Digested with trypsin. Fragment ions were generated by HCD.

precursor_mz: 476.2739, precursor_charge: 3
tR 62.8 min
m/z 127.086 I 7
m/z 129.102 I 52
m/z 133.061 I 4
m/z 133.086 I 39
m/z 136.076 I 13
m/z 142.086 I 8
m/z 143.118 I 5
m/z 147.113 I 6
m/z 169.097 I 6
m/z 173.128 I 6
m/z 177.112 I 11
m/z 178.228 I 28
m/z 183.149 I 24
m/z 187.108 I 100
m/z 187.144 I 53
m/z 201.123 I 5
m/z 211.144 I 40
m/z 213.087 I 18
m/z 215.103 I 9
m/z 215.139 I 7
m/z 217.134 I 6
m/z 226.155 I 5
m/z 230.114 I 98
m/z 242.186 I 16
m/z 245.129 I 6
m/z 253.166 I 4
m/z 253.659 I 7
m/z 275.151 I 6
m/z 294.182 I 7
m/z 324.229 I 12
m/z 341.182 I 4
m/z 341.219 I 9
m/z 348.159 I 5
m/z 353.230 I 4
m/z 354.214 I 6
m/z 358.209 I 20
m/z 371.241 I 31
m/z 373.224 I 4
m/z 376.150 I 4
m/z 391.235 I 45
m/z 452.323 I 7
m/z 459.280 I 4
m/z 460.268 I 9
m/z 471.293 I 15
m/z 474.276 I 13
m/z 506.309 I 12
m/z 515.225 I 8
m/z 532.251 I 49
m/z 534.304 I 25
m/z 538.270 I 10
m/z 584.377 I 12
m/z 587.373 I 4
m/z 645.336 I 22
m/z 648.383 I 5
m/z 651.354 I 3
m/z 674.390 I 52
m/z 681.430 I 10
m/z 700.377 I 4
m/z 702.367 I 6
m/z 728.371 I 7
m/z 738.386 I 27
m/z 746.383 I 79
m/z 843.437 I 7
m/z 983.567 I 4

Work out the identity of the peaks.
133.061 y1+, 230.114 y2+, 358.209 y3+, 471.293 y4+, 584.377 y5+, 681.430 y6+, 341.219 y6++, 215.139 b2+, 371.241 b3+, 534.304 b4+, 746.383 b6+, 843.437 b7+, 213.087 y2-NH3+, 341.182 y3-NH3+, 353.230 b3-H2O+, 354.214 b3-NH3+, 728.371 b6-H2O+, 187.144 a2+, 506.309 a4+, 324.229 internal PLI, 376.150 internal YPD, 452.323 internal PLIK, 532.251 internal RYPD, 136.076 Imm-Y

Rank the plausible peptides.
  TIRYPDPLIKPN	0.99